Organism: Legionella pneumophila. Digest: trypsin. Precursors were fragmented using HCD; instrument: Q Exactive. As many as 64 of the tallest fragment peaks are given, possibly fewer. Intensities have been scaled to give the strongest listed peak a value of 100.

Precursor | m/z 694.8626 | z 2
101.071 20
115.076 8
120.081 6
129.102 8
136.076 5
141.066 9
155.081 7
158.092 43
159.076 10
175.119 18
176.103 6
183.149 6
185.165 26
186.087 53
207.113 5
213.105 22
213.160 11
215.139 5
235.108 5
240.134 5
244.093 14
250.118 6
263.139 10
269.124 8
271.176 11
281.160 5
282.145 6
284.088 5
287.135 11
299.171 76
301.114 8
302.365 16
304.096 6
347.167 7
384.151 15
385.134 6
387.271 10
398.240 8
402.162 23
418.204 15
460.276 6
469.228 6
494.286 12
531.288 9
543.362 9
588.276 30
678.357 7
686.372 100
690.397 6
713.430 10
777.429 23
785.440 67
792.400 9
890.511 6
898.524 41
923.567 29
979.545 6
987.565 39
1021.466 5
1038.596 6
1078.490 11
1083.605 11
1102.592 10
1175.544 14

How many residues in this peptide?
Its length is 13 residues.

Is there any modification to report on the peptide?
Yes, it has oxidation on M8.

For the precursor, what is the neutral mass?
1387.711 Da. Working: subtract the proton mass 1.00728 from the m/z, then multiply by 2.

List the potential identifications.
TGQDPISM[Oxidation]GVLVR
Confidence: confident

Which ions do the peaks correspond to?
175.119 → y1
387.271 → y3
543.362 → y5
690.397 → y6
777.429 → y7
890.511 → y8
987.565 → y9
494.286 → y9^2
1102.592 → y10
159.076 → b2
287.135 → b3
402.162 → b4
158.092 → y1-NH3
713.430 → y7-CH4SO
923.567 → y9-CH4SO
1038.596 → y10-CH4SO
141.066 → b2-H2O
269.124 → b3-H2O
384.151 → b4-H2O
385.134 → b4-NH3
301.114 → int(GQD)
101.071 → imm Q